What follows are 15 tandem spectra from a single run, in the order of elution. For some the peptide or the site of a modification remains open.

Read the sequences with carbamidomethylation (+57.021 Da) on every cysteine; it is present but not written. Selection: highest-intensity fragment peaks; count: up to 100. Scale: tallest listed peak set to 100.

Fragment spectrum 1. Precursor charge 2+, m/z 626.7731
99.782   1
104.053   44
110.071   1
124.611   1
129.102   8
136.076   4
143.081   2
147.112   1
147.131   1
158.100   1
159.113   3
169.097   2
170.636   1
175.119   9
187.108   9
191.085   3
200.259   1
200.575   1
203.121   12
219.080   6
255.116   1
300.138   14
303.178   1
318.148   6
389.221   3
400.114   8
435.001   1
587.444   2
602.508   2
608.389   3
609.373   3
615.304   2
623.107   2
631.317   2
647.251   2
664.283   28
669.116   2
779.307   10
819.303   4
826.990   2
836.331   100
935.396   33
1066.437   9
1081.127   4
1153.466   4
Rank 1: VSMVGDCNSQR - very high
Modified residues: only the fixed ones
Calculated mass: 1251.5336 Da
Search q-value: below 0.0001
Fragment ions: 104.05 = imm(M), 159.11 = a2, 169.10 = b2-H2O, 175.12 = y1, 187.11 = b2, 191.09 = internal SM-CO, 219.08 = internal SM, 300.14 = b3-H2O, 303.18 = y2, 318.15 = b3, 647.25 = y5-NH3, 664.28 = y5, 779.31 = y6, 819.30 = y7-NH3, 836.33 = y7, 935.40 = y8, 1066.44 = y9, 1153.47 = y10

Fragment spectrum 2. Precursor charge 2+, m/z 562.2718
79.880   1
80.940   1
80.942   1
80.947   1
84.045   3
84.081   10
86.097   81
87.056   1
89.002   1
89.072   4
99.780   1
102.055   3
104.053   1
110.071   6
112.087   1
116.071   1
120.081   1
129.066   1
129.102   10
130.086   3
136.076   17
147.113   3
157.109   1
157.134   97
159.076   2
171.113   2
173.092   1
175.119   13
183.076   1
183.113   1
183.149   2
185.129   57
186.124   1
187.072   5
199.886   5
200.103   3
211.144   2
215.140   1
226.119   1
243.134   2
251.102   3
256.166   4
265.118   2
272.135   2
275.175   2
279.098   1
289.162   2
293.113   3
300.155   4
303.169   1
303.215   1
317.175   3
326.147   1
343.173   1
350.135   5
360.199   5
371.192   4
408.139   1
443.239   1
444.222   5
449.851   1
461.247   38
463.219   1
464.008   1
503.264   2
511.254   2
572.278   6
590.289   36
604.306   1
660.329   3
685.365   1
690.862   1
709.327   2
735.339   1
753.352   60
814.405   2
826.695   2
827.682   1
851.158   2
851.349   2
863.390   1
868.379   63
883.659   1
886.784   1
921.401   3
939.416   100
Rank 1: ALADYETANR - very high
Modified residues: none
Calculated mass: 1122.5306 Da
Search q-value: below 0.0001
Fragment ions: 84.05 = imm(E-H2O), 86.10 = imm(L/I), 87.06 = imm(N), 102.06 = imm(E), 112.09 = imm(R-NH3), 136.08 = imm(Y), 157.11 = y1-H2O, 157.13 = a2, 159.08 = internal AD-CO, 173.09 = internal TA, 175.12 = y1, 185.13 = b2, 187.07 = internal AD, 251.10 = internal DY-CO, 256.17 = b3, 265.12 = internal YE-CO, 272.14 = y2-NH3, 279.10 = internal DY, 289.16 = y2, 293.11 = internal YE, 300.16 = internal LAD, 343.17 = y3-NH3, 350.14 = internal ADY, 360.20 = y3, 371.19 = b4, 408.14 = internal DYE, 443.24 = y4-H2O, 444.22 = y4-NH3, 461.25 = y4, 463.22 = internal LADY, 572.28 = y5-H2O, 590.29 = y5, 735.34 = y6-H2O, 753.35 = y6, 851.35 = y7-NH3, 868.38 = y7, 921.40 = y8-H2O, 939.42 = y8

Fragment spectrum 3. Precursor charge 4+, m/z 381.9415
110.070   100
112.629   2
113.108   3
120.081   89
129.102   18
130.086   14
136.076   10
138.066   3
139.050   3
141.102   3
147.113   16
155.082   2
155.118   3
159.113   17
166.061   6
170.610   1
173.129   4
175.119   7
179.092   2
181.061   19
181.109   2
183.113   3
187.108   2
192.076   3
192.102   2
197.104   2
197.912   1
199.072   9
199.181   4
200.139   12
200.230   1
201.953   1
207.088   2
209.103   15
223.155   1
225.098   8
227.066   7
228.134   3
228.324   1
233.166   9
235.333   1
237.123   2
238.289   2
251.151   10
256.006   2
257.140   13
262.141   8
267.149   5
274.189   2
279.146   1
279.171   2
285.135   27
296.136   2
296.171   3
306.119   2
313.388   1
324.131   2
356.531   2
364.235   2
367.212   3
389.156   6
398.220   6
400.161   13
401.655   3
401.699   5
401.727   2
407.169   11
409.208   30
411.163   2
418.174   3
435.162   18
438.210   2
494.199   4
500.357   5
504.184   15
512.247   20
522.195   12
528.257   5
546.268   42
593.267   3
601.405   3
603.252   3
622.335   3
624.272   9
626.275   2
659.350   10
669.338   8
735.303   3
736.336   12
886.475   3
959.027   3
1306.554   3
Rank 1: EDAHSVNLIHFDK - very high
Modified residues: none
Calculated mass: 1523.7369 Da
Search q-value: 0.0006
Species: Schistosoma mansoni
Fragment ions: 110.07 = imm(H), 120.08 = imm(F), 129.10 = y1-H2O, 130.09 = y1-NH3, 147.11 = y1, 159.11 = internal SV-CO, 181.11 = internal AH-CO, 187.11 = internal SV, 197.10 = internal HS-CO, 200.14 = internal NL-CO, 207.09 = internal HS-H2O, 209.10 = internal AH, 223.16 = internal IH-CO, 225.10 = internal HS, 227.07 = b2-H2O, 228.13 = internal NL, 251.15 = internal IH, 257.14 = internal HF-CO, 262.14 = y2, 285.14 = internal HF, 296.14 = internal AHS, 324.13 = internal DAH, 364.24 = internal LIH, 398.22 = internal IHF, 400.16 = internal HFD, 409.21 = y3, 411.16 = internal DAHS, 435.16 = b4-H2O, 438.21 = internal HSVN, 522.20 = b5-H2O, 528.26 = y4-H2O, 546.27 = y4, 659.35 = y5, 735.30 = b7-H2O, 886.48 = y7

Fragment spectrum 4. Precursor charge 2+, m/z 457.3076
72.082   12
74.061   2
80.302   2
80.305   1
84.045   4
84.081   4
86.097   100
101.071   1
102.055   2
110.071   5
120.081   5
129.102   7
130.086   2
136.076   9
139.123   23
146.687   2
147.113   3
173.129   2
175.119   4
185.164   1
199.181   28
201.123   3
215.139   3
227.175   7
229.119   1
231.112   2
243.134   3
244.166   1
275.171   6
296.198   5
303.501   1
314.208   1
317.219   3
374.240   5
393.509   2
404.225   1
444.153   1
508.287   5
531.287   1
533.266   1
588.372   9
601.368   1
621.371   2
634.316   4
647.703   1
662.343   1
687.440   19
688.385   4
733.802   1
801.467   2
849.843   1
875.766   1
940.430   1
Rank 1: LIVTLVGAK - very high
Modified residues: none
Calculated mass: 912.6008 Da
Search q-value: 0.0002
Fragment ions: 72.08 = imm(V), 74.06 = imm(T), 84.08 = imm(K-NH3), 86.10 = imm(L/I), 129.10 = y1-H2O, 130.09 = y1-NH3, 147.11 = y1, 199.18 = a2, 201.12 = y2-NH3, 215.14 = internal TL, 227.18 = b2, 244.17 = y5++, 275.17 = y3, 296.20 = internal IVT-H2O, 314.21 = internal IVT, 374.24 = y4, 588.37 = y6, 687.44 = y7

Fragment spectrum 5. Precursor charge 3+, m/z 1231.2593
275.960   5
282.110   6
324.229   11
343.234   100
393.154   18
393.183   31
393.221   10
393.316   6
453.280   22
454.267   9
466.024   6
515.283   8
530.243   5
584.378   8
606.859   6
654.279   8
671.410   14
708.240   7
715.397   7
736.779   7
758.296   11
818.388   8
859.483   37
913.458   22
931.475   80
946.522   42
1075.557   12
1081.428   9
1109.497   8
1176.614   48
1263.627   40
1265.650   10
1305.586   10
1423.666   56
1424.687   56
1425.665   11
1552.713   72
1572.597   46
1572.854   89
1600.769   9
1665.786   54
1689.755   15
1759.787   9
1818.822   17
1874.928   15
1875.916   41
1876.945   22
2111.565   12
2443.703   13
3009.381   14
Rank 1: TDSPTTSKLPSDNQTDQPLLECSTESSTSLQPVK - high
Modified residues: only the fixed ones
Calculated mass: 3690.7418 Da
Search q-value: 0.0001
Species: Schistosoma mansoni
Fragment ions: 324.23 = internal PLL, 343.23 = y3, 453.28 = y4-H2O, 454.27 = y4-NH3, 515.28 = internal PTTSK, 584.38 = y5, 671.41 = y6, 818.39 = b8, 859.48 = y8, 913.46 = b9-H2O, 931.48 = b9, 946.52 = y9, 1075.56 = y10, 1176.61 = y11, 1263.63 = y12, 1423.67 = y13, 1552.71 = y14, 1665.79 = y15, 1875.92 = y17

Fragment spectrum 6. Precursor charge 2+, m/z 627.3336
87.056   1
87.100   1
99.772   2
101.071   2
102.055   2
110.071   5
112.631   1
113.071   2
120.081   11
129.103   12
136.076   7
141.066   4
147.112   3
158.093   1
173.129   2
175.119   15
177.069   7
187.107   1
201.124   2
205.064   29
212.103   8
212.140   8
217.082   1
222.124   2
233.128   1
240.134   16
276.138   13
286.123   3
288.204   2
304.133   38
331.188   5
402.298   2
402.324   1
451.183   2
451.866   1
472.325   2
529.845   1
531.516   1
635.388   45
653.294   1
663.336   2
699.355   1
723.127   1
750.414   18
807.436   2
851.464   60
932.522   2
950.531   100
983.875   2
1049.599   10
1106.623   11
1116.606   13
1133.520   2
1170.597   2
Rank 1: M(ox)GVVTDYALIR - very high
Modified residues: oxidation on M1
Calculated mass: 1252.6486 Da
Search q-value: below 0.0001
Species: Schistosoma mansoni
Fragment ions: 136.08 = imm(Y), 141.07 = b2-CH4SO, 158.09 = y1-NH3, 173.13 = internal VT-CO, 175.12 = y1, 177.07 = a2, 201.12 = internal VT, 205.06 = b2, 217.08 = internal TD, 240.13 = b3-CH4SO, 276.14 = a3, 286.12 = b3-H2O, 288.20 = y2, 304.13 = b3, 451.18 = internal TDYA, 472.33 = y4, 635.39 = y5, 750.41 = y6, 851.46 = y7, 932.52 = y8-H2O, 950.53 = y8, 1049.60 = y9, 1106.62 = y10

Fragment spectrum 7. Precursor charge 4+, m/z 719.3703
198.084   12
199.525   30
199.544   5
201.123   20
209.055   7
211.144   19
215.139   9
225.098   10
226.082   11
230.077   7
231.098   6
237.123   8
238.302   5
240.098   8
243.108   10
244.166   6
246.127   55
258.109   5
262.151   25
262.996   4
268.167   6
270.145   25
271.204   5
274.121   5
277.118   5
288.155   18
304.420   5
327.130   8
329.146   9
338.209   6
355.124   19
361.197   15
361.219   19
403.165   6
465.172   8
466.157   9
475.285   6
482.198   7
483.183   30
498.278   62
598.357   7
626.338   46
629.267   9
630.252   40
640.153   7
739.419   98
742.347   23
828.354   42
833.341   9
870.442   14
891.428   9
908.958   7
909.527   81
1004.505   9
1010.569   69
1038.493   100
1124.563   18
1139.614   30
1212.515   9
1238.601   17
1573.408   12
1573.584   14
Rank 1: QNEQFIKPIGTTYNTETGILQHVSR - high
Modified residues: none
Calculated mass: 2873.4672 Da
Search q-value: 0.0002
Fragment ions: 211.14 = internal PI, 225.10 = b2-H2O, 226.08 = b2-NH3, 231.10 = internal TE, 240.10 = internal EQ-H2O, 243.11 = b2, 258.11 = internal EQ, 262.15 = y2, 268.17 = internal PIG, 355.12 = b3-NH3, 361.22 = y3, 482.20 = b4-H2O, 483.18 = b4-NH3, 498.28 = y4, 626.34 = y5, 629.27 = b5-H2O, 630.25 = b5-NH3, 739.42 = y6, 742.35 = b6-H2O, 870.44 = b7-H2O, 909.53 = y8, 1010.57 = y9, 1139.61 = y10

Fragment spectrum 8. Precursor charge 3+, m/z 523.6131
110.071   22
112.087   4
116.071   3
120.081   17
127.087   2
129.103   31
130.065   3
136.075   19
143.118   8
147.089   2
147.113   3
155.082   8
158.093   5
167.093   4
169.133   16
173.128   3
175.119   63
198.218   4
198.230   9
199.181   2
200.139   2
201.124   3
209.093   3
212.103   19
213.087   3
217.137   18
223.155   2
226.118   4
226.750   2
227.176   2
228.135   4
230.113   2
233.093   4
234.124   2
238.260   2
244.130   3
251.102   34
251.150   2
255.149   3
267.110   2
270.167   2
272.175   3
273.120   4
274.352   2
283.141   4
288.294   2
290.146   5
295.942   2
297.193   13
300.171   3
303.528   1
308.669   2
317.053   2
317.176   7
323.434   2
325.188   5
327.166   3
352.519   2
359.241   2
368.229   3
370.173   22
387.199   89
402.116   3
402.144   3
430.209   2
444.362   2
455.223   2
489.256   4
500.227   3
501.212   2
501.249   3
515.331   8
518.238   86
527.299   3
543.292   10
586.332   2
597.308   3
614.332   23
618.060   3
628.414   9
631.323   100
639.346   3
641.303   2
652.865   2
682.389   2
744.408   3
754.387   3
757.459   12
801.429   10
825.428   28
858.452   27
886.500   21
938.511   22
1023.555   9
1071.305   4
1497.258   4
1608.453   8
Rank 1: DKWLAPGGIIMPDR - very high
Modified residues: none
Calculated mass: 1567.8181 Da
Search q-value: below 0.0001
Species: Schistosoma mansoni
Fragment ions: 112.09 = imm(R-NH3), 127.09 = internal PG-CO, 155.08 = internal PG, 158.09 = y1-NH3, 175.12 = y1, 199.18 = internal II-CO, 212.10 = internal PGG, 213.09 = internal PD, 226.12 = b2-H2O, 227.18 = internal II, 228.14 = internal GGI, 244.13 = b2, 272.18 = internal WL-CO, 273.12 = y2-NH3, 283.14 = internal APGG, 290.15 = y2, 300.17 = internal WL, 325.19 = internal PGGI, 370.17 = y3-NH3, 387.20 = y3, 430.21 = b3, 500.23 = y4-H2O, 501.21 = y4-NH3, 518.24 = y4, 543.29 = b4, 586.33 = a5, 597.31 = b5-NH3, 614.33 = b5, 631.32 = y5, 744.41 = y6, 801.43 = y7, 825.43 = b8, 858.45 = y8, 938.51 = b9
Likely also present: DYGVLHEELGVALR, charge 3, m/z 524.28; its peaks: 359.24 = y3, 515.33 = y5, 628.41 = y6, 757.46 = y7, 886.50 = y8, 1023.56 = y9

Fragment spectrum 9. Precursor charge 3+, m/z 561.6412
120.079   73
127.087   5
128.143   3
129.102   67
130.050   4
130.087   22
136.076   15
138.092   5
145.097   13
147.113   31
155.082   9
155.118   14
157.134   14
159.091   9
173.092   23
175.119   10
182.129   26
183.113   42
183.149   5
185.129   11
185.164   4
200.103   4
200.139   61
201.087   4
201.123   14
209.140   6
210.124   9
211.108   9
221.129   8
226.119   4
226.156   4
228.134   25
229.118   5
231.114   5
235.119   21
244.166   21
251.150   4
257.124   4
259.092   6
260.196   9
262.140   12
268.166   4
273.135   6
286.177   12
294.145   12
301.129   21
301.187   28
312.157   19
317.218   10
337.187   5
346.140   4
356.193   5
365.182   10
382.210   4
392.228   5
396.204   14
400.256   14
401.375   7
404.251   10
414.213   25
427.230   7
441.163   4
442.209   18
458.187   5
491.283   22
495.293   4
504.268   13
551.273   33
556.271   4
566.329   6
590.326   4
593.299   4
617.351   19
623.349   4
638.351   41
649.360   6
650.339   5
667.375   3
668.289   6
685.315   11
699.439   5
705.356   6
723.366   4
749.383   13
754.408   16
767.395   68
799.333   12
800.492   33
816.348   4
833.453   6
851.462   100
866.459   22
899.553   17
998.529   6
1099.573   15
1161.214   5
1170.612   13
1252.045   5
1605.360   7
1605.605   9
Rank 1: QVTALATFPHLLEDK - very high
Modified residues: none
Calculated mass: 1681.9039 Da
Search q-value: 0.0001
Species: Schistosoma mansoni
Fragment ions: 120.08 = imm(F), 129.10 = y1-H2O, 130.09 = y1-NH3, 147.11 = y1, 200.14 = a2, 210.12 = b2-H2O, 211.11 = b2-NH3, 228.13 = b2, 262.14 = y2, 268.17 = internal TAL-H2O, 286.18 = internal TAL, 301.19 = a3, 312.16 = b3-NH3, 382.21 = b4-H2O, 495.29 = b5-H2O, 504.27 = y4, 566.33 = b6-H2O, 590.33 = b11++, 617.35 = y5, 667.38 = b7-H2O, 705.36 = internal PHLLED, 754.41 = y6, 833.45 = y7-H2O, 851.46 = y7, 998.53 = y8, 1099.57 = y9, 1170.61 = y10
Likely also present: NIQAEEMVEFSSGLK, charge 3, m/z 561.28; its peaks: 260.20 = y2, 317.22 = y3, 356.19 = b3, 404.25 = y4, 427.23 = b4, 491.28 = y5, 556.27 = b5, 638.35 = y6, 685.32 = b6, 767.40 = y7, 866.46 = y8

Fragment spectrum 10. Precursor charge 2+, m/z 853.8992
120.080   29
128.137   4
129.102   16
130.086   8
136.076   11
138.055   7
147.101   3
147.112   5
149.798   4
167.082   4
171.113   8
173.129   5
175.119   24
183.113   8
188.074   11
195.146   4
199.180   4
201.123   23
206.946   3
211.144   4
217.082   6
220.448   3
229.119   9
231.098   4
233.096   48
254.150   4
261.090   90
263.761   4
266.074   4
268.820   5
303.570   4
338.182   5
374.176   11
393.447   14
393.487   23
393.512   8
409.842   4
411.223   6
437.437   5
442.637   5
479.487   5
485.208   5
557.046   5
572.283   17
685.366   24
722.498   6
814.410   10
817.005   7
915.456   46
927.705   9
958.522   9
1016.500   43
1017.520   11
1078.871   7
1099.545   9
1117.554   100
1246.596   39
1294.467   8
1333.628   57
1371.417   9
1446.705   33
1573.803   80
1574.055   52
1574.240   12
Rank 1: MELSETTTEIFSYR - very high
Modified residues: none
Calculated mass: 1705.7869 Da
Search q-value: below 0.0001
Fragment ions: 120.08 = imm(F), 136.08 = imm(Y), 173.13 = internal LS-CO, 175.12 = y1, 183.11 = internal LS-H2O, 201.12 = internal LS, 217.08 = internal SE, 231.10 = internal ET, 233.10 = a2, 261.09 = b2, 338.18 = y2, 374.18 = b3, 572.28 = y4, 685.37 = y5, 814.41 = y6, 915.46 = y7, 1016.50 = y8, 1099.55 = y9-H2O, 1117.55 = y9, 1246.60 = y10, 1333.63 = y11, 1446.71 = y12

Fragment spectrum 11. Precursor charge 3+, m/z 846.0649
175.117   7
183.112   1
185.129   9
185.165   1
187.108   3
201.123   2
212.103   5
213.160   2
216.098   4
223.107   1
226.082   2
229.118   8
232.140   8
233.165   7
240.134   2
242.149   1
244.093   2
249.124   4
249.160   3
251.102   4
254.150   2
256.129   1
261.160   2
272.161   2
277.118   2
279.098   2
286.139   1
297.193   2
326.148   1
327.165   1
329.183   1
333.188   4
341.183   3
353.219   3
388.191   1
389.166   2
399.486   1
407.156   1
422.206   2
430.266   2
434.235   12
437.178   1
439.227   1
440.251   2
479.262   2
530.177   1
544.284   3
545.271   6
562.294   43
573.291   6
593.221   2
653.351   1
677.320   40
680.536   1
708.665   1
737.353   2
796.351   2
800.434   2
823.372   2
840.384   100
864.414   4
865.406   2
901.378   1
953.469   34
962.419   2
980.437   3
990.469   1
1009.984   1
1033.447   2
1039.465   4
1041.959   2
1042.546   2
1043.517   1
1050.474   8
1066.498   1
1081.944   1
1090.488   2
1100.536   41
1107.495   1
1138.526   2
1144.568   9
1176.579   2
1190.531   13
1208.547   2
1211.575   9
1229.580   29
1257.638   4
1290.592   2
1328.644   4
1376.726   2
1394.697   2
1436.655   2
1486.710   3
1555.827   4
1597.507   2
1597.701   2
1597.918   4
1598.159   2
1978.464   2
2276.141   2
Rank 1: LASSVDYENAGTVEFLYDQTTGR - very high
Modified residues: none
Calculated mass: 2535.1765 Da
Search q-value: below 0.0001
Fragment ions: 175.12 = y1, 183.11 = internal TV-H2O, 185.13 = b2, 187.11 = internal SV, 201.12 = internal TV, 216.10 = internal EN-CO, 226.08 = internal EN-H2O, 229.12 = internal VE, 232.14 = y2, 233.17 = internal FL-CO, 244.09 = internal EN, 249.12 = internal EF-CO, 251.10 = internal DY-CO, 254.15 = b3-H2O, 261.16 = internal FL, 272.16 = b3, 277.12 = internal EF, 279.10 = internal DY, 329.18 = internal AGTV, 333.19 = y3, 341.18 = b4-H2O, 389.17 = internal SSVD, 407.16 = internal YEN, 434.24 = y4, 440.25 = b5-H2O, 544.28 = y5-H2O, 545.27 = y5-NH3, 562.29 = y5, 573.29 = b6, 677.32 = y6, 840.38 = y7, 953.47 = y8, 962.42 = b9-NH3, 1033.45 = b10-NH3, 1050.47 = b10, 1100.54 = y9, 1107.50 = b11, 1190.53 = b12-H2O, 1208.55 = b12, 1211.58 = y10-H2O, 1229.58 = y10, 1290.59 = b13-NH3, 1328.64 = y11, 1436.66 = b14, 1486.71 = y13

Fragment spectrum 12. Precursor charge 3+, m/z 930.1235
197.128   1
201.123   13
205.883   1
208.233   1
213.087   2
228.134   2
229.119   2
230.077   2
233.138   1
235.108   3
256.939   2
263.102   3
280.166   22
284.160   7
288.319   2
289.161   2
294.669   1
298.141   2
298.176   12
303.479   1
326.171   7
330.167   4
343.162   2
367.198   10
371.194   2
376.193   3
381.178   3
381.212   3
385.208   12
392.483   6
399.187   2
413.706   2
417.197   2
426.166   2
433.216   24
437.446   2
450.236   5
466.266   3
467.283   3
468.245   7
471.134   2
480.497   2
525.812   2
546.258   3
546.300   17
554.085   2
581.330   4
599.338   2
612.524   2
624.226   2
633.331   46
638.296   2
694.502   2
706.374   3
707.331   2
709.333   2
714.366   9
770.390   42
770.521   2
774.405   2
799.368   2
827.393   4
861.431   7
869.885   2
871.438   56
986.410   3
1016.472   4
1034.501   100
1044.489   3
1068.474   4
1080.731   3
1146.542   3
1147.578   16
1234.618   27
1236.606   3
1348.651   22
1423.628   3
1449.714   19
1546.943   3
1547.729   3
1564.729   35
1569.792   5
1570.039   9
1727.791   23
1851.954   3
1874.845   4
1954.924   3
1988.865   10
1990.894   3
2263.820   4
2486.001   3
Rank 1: SIPSLSTLDFYDTNSIYTHSLGSNR - high
Modified residues: none
Calculated mass: 2787.3352 Da
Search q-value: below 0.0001
Species: Schistosoma mansoni
Fragment ions: 201.12 = b2, 229.12 = internal LD, 235.11 = internal DF-CO, 263.10 = internal DF, 280.17 = b3-H2O, 289.16 = y2, 298.18 = b3, 330.17 = internal TLD, 367.20 = b4-H2O, 376.19 = y3, 385.21 = b4, 417.20 = internal STLD, 426.17 = internal DFY, 433.22 = y4, 546.30 = y5, 599.34 = internal PSLSTL, 633.33 = y6, 770.39 = y7, 871.44 = y8, 1034.50 = y9, 1147.58 = y10, 1234.62 = y11, 1348.65 = y12, 1449.71 = y13, 1564.73 = y14, 1727.79 = y15

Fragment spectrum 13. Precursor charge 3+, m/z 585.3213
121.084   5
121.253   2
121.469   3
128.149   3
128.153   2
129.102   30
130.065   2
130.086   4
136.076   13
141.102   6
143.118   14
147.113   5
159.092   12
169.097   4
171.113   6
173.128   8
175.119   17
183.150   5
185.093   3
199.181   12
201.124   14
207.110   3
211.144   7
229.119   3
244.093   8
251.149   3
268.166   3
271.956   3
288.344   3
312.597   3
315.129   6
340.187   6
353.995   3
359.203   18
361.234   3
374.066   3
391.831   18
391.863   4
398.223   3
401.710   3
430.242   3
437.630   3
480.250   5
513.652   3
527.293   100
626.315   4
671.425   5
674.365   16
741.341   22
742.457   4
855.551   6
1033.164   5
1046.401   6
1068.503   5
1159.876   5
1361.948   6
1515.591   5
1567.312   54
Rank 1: ILPLESAQDLFPAPSR - high
Modified residues: none
Calculated mass: 1752.9410 Da
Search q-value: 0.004
Species: Schistosoma mansoni
Fragment ions: 175.12 = y1, 199.18 = a2, 207.11 = y4-NH3++, 315.13 = internal AQD, 340.19 = internal PLE, 359.20 = y3, 430.24 = y4, 527.29 = y5, 626.32 = internal PLESAQ, 674.37 = y6

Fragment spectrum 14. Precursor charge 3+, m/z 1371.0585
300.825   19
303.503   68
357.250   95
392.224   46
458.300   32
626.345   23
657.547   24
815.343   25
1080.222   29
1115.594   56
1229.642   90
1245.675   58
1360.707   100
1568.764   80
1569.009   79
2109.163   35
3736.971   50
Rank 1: (pyro)-QKPNTPLEQIIDPINSQSINLINQSINQQSNSTILPK - low
Fragment ions: 357.25 = y3, 1115.59 = y10, 1229.64 = y11, 1245.68 = b11, 1360.71 = b12

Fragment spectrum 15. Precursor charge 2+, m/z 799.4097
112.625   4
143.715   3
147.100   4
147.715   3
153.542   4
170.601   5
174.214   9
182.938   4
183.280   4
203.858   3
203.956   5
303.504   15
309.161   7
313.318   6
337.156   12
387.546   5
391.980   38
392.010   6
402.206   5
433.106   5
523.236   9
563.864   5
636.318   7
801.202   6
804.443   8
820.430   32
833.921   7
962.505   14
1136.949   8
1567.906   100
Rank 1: FRANFLAGNVETMK - low
Fragment ions: 402.21 = b7-NH3++, 636.32 = b5, 962.51 = y9

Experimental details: Species of origin: Schistosoma mansoni. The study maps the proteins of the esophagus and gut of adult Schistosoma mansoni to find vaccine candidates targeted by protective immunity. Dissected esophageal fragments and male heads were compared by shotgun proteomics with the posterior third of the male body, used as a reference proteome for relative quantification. Sample conditions: material: esophageal fragment; time: adult, 45 days after mouse infection. Proteolysis was carried out with trypsin.